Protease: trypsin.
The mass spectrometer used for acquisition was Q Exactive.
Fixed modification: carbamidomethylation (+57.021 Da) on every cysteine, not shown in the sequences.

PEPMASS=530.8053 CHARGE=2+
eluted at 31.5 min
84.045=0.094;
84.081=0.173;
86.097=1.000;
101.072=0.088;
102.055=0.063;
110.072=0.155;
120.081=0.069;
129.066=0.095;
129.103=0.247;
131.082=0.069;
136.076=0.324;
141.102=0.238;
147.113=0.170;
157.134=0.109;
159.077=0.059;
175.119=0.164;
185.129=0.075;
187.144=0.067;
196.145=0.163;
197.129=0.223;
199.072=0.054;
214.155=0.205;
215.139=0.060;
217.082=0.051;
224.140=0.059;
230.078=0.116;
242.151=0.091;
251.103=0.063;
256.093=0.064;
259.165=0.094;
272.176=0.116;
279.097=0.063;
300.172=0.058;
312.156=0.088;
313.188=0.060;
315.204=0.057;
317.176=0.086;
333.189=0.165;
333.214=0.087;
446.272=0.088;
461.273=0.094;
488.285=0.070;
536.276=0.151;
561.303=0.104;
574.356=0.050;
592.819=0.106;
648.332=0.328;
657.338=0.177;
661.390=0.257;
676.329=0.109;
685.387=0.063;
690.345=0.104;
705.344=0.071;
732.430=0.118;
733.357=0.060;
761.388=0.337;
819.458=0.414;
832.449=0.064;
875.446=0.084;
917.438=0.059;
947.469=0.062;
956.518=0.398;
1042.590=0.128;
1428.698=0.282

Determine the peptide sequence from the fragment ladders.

Precursor m/z = 530.8053, charge = 2+, neutral mass = 1059.596 Da.

y fragments, read from the C-terminus, starting with one water and one proton (19.018):
y1 147.113: +128.095 = K
y3 333.214: +186.101 = a mass that would fit S + V
y4 461.273: +128.059 = Q
y5 574.356: +113.083 = L/I
y6 661.390: +87.034 = S
y7 732.430: +71.040 = A
y8 819.458: +87.028 = S
MH+ - last y ion: 241.15 = a mass that would fit L/I + Q

These steps get as far as [241.15 Da]SASLQ[186.101 Da]K, leaving the gaps open. Leu and Ile weigh the same, so both are written L.

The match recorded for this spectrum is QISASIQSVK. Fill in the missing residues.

QI weighs 241.143, for the gap of 241.15.
SV weighs 186.100, for the gap of 186.101.
Its calculated mass is 1059.592 Da, and the precursor gives 1059.596.

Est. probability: 0.99
What each peak is: 84.05 (immonium Q-NH3), 84.08 (immonium K-NH3), 86.10 (immonium L/I), 101.07 (a1+), 129.10 (y1-H2O+), 147.11 (y1+), 214.16 (a2+), 224.14 (b2-H2O+), 242.15 (b2+), 312.16 (b3-NH3+), 315.20 (y3-H2O+), 333.21 (y3+), 461.27 (y4+), 574.36 (y5+), 661.39 (y6+), 732.43 (y7+), 819.46 (y8+)